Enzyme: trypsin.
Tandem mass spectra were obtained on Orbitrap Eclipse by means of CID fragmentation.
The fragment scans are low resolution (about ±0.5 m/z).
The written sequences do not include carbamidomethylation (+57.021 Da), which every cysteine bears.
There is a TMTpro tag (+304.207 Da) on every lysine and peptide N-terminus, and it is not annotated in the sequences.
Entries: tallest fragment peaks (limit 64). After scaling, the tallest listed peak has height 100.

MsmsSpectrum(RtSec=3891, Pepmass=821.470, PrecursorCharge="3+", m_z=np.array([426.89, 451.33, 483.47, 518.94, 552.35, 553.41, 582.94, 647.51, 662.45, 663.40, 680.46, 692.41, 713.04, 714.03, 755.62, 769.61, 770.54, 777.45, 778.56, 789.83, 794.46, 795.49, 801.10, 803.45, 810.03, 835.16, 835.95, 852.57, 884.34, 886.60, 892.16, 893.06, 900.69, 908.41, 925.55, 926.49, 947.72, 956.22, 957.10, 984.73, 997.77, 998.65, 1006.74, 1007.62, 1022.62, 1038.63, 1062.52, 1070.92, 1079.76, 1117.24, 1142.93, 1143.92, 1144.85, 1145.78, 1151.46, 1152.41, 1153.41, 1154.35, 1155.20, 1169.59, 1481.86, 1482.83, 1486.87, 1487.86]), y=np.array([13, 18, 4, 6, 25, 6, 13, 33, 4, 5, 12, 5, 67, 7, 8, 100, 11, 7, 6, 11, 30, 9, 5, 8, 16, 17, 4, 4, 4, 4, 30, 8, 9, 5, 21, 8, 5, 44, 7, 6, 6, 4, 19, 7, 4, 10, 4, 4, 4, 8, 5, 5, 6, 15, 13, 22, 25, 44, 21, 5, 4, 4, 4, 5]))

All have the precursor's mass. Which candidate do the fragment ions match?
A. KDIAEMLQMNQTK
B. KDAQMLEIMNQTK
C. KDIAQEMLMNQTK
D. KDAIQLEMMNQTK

KDIAQEMLMNQTK, option C. b and y ion matches: 16 for A, 15 for B, 20 for C and 16 for D.

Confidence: almost certain
Peak labels:
| m/z | ion |
|---|---|
| 769.61 | b8++ |
| 713.04 | b7++ |
| 956.22 | b11++ |
| 647.51 | b6++ |
| 794.46 | y4 |
| 892.16 | b10++ |
| 552.35 | y2 |
| 925.55 | y5 |
| 1006.74 | b12++ |
| 451.33 | y1 |
| 835.16 | b9++ |
| 582.94 | b5++ |
| 426.89 | b2++ |
| 680.46 | y3 |
| 1038.63 | y6 |
| 795.49 | y4 isotope |
| 926.49 | y5 isotope |
| 777.45 | y4-NH3 |
| 518.94 | b4++ |
| 553.41 | y2 isotope |
| 663.40 | y3-NH3 |
| 908.41 | y5-NH3 |
| 1169.59 | y7 |
| 662.45 | y3-H2O |
| 483.47 | b3++ |
| 852.57 | b2 |